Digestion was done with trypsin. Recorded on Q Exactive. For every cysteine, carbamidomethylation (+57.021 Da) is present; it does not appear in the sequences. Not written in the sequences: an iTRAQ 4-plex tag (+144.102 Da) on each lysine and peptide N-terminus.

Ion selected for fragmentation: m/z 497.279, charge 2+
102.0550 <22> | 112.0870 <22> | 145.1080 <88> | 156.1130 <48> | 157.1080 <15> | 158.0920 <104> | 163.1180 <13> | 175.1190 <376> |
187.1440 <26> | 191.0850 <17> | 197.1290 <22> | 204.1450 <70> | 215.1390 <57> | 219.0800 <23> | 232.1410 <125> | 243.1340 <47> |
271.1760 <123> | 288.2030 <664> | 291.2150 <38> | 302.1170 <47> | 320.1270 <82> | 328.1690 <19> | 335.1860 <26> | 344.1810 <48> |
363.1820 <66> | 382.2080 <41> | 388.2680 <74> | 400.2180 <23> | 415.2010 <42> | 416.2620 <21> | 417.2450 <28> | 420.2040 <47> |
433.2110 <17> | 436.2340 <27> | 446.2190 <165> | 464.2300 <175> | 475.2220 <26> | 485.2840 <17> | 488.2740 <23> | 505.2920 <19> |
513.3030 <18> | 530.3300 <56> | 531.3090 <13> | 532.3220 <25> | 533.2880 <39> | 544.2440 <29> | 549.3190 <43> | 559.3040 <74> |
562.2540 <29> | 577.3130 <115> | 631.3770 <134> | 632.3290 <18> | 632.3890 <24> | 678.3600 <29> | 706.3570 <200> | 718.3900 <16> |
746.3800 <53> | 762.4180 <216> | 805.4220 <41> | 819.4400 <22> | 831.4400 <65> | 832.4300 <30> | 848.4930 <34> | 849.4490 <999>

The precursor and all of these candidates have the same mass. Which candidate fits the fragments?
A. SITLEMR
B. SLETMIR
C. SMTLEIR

Answer: C
Matched b and y ions stand at 4 for A, 6 for B and 12 for C.

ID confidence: secure
Fragment matches:
y2: 288.2030
y1: 175.1190
y6: 762.4180
b5: 706.3570
b3: 464.2300
b3-H2O: 446.2190
y5: 631.3770
b1: 232.1410
y2-NH3: 271.1760
b4: 577.3130
y1-NH3: 158.0920
tag ion: 145.1080
b4-H2O: 559.3040
a1: 204.1450
b2: 363.1820
internal TL: 215.1390
y4: 530.3300
internal TLE: 344.1810
internal LE: 243.1340
a4: 549.3190
a5: 678.3600
y3: 417.2450
a3: 436.2340
internal TL-CO: 187.1440
internal MTLE: 475.2220
a2: 335.1860
precursor-H2O++: 488.2740
y3-NH3: 400.2180
internal TL-H2O: 197.1290
b6: 819.4400
E immonium: 102.0550
R-NH3 immonium: 112.0870
y4-NH3: 513.3030
y1-H2O: 157.1080